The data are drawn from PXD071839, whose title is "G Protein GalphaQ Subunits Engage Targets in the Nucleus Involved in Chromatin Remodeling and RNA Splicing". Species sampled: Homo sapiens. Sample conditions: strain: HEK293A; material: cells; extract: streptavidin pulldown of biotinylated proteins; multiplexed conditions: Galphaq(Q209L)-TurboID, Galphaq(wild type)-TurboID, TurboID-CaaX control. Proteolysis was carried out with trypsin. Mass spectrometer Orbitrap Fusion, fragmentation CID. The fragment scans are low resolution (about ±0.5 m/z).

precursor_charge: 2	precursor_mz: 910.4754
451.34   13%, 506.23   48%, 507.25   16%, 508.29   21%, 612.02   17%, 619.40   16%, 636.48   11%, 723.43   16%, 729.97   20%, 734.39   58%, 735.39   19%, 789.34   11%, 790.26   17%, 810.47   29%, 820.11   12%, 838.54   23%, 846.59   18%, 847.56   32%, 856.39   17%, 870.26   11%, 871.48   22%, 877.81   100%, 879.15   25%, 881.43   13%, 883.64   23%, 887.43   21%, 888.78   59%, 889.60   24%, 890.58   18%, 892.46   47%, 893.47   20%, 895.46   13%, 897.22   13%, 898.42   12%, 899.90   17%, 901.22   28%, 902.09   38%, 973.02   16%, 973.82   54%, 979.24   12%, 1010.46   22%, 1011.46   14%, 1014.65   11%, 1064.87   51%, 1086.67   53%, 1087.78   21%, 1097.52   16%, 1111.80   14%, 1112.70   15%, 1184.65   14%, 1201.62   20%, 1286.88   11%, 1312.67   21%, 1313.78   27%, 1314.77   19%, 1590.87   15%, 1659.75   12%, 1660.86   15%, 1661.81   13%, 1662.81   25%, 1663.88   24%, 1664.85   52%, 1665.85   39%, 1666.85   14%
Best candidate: [TMTpro]-GQEDFESSGAGK[TMTpro] (0.99)
Mods: a TMTpro tag on the N-terminus and a TMTpro tag on K12
Molecular formula: C65[13C]14H124N16[15N]4O28
Theoretical neutral mass: 1818.9245 Da
Bond coverage: 9 of 11
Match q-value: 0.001
Protein match: Keratin, type I cytoskeletal 9 (KRT9, P35527)
Protein positions: 461-472
Species: Homo sapiens
Residues whose order the peaks leave open: Q2-E3, G9-A10
Fragment annotation:
| m/z | ion |
|---|---|
| 451.34 | y1 |
| 508.29 | y2 |
| 619.40 | b3 or y4-NH3 |
| 636.48 | y4 |
| 723.43 | y5 |
| 729.97 | y11(2+) |
| 734.39 | b4 |
| 735.39 | b4 isotope |
| 810.47 | y6 |
| 881.43 | b5 |
| 1010.46 | b6 |
| 1011.46 | b6 isotope |
| 1086.67 | y8 |
| 1087.78 | y8 isotope |
| 1097.52 | b7 |
| 1184.65 | b8 or y9-NH3 |
| 1201.62 | y9 |
| 1312.67 | b10 or y10-H2O |